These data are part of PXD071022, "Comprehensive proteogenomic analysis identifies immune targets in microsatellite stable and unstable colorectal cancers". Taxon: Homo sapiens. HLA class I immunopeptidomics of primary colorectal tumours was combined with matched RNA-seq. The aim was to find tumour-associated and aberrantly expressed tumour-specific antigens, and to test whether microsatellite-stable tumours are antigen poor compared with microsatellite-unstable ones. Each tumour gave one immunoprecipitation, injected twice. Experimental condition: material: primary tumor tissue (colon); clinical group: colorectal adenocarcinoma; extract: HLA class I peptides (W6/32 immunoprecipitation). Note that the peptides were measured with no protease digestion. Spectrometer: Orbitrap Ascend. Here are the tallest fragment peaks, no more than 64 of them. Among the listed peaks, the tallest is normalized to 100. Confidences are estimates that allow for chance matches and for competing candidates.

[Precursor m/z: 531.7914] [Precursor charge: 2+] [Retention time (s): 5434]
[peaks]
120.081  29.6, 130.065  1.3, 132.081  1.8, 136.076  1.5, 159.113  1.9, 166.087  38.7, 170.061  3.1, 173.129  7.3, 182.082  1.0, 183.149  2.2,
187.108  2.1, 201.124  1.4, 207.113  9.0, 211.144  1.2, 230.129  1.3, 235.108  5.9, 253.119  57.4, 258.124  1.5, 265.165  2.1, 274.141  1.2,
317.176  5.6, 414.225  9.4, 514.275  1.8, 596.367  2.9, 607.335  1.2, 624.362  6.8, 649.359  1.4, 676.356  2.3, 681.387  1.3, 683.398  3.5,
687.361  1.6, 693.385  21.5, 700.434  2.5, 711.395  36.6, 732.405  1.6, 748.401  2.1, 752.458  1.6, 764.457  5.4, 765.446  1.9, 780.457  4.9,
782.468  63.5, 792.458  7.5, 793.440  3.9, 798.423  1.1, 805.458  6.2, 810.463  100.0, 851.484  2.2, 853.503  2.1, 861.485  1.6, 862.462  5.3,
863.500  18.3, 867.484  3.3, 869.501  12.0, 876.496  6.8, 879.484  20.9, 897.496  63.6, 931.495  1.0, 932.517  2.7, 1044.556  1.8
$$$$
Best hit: WARPLSVSF
Certainty: almost certain
Alternatives: nothing close
Molecular formula: C51H75N13O12 | Precursor error: +2.3 ppm | Backbone bonds with an ion: 7 of 8 | Species: Homo sapiens
Fragment annotation: 120.081 is imm F, 159.113 is internal SV-28, 166.087 is y1, 183.149 is internal PL-28, 187.108 is internal SV, 211.144 is internal PL, 230.129 is a2, 235.108 is y2-18, 253.119 is y2, 258.124 is b2, 274.141 is internal SVS, 414.225 is b3, 596.367 is a5, 607.335 is b5-17, 624.362 is b5, 649.359 is y6, 683.398 is a6, 693.385 is b6-18, 711.395 is b6, 782.468 is a7, 792.458 is b7-18, 793.440 is b7-17, 805.458 is y7, 810.463 is b7, 869.501 is a8, 876.496 is y8, 879.484 is b8-18, 897.496 is b8
Probably mixed in: TVYLRDIAL, charge 2, m/z 532.31; its peaks: 201.124 is b2, 700.434 is y6, 748.401 is b6, 861.485 is b7, 863.500 is y7, 932.517 is b8